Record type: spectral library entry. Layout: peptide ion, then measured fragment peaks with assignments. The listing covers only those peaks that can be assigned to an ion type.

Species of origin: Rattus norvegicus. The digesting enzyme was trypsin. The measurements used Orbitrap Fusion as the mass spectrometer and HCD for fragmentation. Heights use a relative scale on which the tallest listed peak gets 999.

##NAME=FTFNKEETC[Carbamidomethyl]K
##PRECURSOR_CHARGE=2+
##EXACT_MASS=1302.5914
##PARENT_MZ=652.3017
# m/e|Int.|assignment
120.081|999|imm(F)
129.102|235|y(1)-H2O
130.086|167|y(1)-NH3
133.043|80|imm(C(cam))
147.113|259|y(1)
221.128|639|a(2)
231.111|182|b(2)-H2O
249.124|457|b(2)
262.117|55|FN internal
307.144|231|y(2)
378.180|97|b(3)-H2O
396.190|52|b(3)
408.191|282|y(3)
454.712|93|y(7) 2+
510.234|55|b(4)
519.728|113|y(8)-NH3 2+
528.245|535|y(8) 2+
537.228|180|y(4)
569.763|87|y(9)-H2O 2+
570.249|87|b(9)-H2O 2+
578.768|577|y(9) 2+
638.329|51|b(5)
643.299|373|p-H2O 2+
666.280|436|y(5)
767.365|114|b(6)
794.367|349|y(6)
891.386|111|y(7)-NH3
896.410|112|b(7)
908.414|632|y(7)
997.463|96|b(8)
1037.465|54|y(8)-H2O
1055.482|682|y(8)
1139.480|76|b(9)-H2O
Certainty: confident, 99%

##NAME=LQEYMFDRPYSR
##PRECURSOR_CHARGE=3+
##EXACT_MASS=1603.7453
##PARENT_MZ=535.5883
# m/e|Int.|assignment
120.081|184|imm(F)
136.075|378|imm(Y)
175.119|277|y(1)
225.123|109|b(2)-NH3
242.150|168|b(2)
339.688|205|y(5) 2+
470.732|79|y(7) 2+
617.785|475|y(9) 2+
673.309|131|y(10)-H2O 2+
678.363|81|y(5)
682.308|999|y(10) 2+
737.826|305|y(11)-NH3 2+
746.334|406|y(11) 2+
Certainty: confident, 99%

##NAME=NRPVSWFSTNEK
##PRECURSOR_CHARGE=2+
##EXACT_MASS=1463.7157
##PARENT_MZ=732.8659
# m/e|Int.|assignment
129.102|382|y(1)-H2O
130.086|183|y(1)-NH3
147.113|453|y(1)
254.124|253|b(2)-NH3
258.145|204|y(2)-H2O
271.152|435|b(2)
276.156|219|y(2)
467.278|298|b(4)
474.212|236|y(4)-NH3
578.273|325|y(5)
723.860|618|p-H2O 2+
724.353|999|p-NH3 2+
725.343|270|y(6)
740.386|333|b(6)
887.446|652|b(7)
974.471|320|b(8)
1075.532|325|b(9)
1189.574|326|b(10)
1194.581|516|y(10)
1318.608|472|b(11)
Certainty: confident, 99%